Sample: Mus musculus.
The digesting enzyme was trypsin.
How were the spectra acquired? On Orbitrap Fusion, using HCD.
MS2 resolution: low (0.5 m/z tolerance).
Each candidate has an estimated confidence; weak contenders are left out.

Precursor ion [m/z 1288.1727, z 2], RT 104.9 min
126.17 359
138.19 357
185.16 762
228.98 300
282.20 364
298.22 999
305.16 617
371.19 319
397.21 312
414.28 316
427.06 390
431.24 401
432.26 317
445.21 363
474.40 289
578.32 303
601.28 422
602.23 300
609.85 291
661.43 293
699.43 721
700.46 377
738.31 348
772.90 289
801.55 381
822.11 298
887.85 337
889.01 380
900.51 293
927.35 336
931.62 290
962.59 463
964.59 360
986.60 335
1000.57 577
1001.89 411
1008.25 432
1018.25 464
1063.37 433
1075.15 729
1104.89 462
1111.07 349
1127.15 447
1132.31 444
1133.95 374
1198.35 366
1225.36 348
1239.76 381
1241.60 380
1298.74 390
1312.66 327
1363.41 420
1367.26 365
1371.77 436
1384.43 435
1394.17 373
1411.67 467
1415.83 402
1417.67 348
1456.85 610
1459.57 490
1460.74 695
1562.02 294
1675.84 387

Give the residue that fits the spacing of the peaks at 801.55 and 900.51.
Spacing 98.96 -> valine (V), residue mass 99.07.

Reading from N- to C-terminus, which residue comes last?
Lysine, K.

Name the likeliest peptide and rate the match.
  ALIVFGAEVDTPNDFGETPALIASK: 99%

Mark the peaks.
- b2, 185.16
- b3, 298.22
- y3, 305.16
- b4, 397.21
- b6, 601.28
- y7, 699.43
- y7 13C, 700.46
- b8, 801.55
- y17++, 887.85
- b9, 900.51
- y10, 986.60
- y14, 1459.57
- y16, 1675.84

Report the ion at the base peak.
Peak at m/z 298.22, assigned b3: the first 3 residues (ALI), charge 1+.

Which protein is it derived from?
85/88 kDa calcium-independent phospholipase A2 (Pla2g6, P97819), residues 368 to 392.

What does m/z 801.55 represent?
For m/z 801.55, the assignment is b8: the first 8 residues (ALIVFGAE), charge 1+.